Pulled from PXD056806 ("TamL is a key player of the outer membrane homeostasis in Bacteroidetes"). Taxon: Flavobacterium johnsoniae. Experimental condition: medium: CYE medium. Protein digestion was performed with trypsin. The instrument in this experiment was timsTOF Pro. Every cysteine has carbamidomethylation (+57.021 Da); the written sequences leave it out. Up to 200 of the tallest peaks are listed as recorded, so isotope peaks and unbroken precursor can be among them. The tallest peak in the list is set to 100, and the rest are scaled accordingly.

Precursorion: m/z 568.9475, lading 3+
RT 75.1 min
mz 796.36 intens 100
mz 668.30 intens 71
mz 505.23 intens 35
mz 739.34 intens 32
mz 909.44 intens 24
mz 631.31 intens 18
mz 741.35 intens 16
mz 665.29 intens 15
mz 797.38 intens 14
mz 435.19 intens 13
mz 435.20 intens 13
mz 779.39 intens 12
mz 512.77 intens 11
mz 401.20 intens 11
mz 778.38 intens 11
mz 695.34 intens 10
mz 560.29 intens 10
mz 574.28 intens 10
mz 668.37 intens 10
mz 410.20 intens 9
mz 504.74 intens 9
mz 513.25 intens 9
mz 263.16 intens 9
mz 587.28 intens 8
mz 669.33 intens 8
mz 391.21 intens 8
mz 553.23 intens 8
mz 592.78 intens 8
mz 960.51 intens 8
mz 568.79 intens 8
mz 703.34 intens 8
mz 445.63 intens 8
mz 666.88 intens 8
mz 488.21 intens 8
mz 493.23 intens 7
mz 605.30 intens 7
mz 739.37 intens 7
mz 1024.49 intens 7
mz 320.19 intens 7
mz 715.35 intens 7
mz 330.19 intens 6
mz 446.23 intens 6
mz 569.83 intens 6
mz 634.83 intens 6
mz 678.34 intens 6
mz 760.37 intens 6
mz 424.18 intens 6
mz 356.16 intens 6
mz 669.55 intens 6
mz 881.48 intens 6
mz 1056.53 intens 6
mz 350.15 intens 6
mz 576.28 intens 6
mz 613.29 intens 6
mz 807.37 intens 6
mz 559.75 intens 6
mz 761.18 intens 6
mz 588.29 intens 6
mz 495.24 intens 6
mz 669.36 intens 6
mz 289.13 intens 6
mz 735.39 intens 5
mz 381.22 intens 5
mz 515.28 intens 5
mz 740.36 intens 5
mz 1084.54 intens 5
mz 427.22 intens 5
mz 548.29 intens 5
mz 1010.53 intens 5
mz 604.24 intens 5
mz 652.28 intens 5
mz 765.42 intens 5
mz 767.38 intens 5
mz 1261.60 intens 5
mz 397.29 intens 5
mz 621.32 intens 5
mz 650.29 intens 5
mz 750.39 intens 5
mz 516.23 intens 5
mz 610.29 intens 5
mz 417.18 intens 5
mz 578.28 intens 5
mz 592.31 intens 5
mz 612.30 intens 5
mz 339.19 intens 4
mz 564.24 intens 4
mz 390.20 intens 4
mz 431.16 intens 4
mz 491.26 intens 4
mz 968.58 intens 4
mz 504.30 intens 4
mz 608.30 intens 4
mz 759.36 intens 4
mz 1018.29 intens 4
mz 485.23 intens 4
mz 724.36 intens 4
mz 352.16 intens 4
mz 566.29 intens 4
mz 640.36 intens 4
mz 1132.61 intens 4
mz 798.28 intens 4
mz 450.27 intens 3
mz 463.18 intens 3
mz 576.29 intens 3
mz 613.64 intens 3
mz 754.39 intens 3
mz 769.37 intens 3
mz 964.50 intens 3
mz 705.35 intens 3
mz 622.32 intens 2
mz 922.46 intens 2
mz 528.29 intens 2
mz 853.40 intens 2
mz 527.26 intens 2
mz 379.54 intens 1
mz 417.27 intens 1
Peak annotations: 390.20: y3 +QSR; 505.23: y4 +D; 668.30: y5 +Y; 739.34: y6 +A; 796.36: y7 +G; 909.44: y8 +L; 1056.53: y9 +F; 695.34: y12 2+ +EFG; 592.31: b5; 488.21: y4-NH3; 650.29: y5-H2O; 427.22: b4-H2O; 574.28: b5-H2O; 631.31: b6-H2O; 778.38: b7-H2O; 352.16: FGF internal; 435.19: TEFG internal
Best candidate: TLTEFGFLGAYDQSR, 0.99
Elemental formula: C77H113N19O25; Calculated mass: 1703.8155 Da; Bonds covered: 9 of 14; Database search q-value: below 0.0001; Residues whose order the peaks leave open: T1-T3, E4-F5, Q13-R15